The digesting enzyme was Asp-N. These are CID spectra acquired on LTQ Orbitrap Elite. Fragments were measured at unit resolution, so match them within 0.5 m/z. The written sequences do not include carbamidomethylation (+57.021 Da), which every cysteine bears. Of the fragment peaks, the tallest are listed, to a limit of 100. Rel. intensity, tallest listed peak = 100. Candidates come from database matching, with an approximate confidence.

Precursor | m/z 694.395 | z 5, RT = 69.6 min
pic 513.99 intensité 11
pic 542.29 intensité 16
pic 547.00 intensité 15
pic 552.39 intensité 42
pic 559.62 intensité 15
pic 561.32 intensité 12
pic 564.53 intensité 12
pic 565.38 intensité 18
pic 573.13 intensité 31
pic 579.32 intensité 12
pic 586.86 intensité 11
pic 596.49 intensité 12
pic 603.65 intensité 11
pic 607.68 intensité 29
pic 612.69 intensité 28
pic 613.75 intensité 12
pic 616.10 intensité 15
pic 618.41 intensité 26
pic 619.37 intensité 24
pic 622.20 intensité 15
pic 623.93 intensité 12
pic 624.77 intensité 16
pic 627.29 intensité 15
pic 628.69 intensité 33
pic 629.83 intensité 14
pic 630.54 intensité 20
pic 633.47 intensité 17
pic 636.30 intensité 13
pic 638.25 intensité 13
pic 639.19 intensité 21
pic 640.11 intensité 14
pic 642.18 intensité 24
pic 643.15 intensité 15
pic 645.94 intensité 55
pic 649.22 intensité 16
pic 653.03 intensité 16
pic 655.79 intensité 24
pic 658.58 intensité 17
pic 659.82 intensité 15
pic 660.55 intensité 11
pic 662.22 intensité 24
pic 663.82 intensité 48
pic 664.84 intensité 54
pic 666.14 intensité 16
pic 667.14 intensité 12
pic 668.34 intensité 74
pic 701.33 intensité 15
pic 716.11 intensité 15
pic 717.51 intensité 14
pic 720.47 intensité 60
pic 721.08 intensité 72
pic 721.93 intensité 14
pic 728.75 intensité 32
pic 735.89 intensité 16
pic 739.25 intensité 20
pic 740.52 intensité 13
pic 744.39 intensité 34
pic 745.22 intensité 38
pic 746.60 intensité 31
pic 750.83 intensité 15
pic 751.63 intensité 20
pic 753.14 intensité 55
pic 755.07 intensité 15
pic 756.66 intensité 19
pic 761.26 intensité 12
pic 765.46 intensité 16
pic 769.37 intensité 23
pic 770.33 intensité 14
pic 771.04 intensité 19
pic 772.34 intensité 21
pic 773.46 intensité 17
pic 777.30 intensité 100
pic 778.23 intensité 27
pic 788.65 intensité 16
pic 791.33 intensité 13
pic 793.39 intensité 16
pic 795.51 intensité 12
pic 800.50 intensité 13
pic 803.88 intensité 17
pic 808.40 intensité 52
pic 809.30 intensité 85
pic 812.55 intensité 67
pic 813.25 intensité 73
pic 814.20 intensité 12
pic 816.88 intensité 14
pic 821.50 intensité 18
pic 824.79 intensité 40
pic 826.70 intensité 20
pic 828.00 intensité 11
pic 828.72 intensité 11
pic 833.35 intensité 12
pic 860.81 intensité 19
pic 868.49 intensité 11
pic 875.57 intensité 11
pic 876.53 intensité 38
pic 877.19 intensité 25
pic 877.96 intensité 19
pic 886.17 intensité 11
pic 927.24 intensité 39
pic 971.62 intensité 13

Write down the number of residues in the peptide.
Length: 33 residues.

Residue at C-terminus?
It is leucine or isoleucine (L/I).

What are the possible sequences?
DESRRKWGGGIMGGKTQALLAKRAKAAAATVRL
P(correct): 99%
Alternatives: nothing close

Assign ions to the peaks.
b16+++ (573.13); y6 (630.54); y7 (701.33); b6 or y8 (772.34); b15++ (808.40); y16++ (812.55); y17++ (876.53); y18++ (927.24); y10 (971.62)

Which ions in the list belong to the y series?
y6, y7, y10, y16, y17 and y18.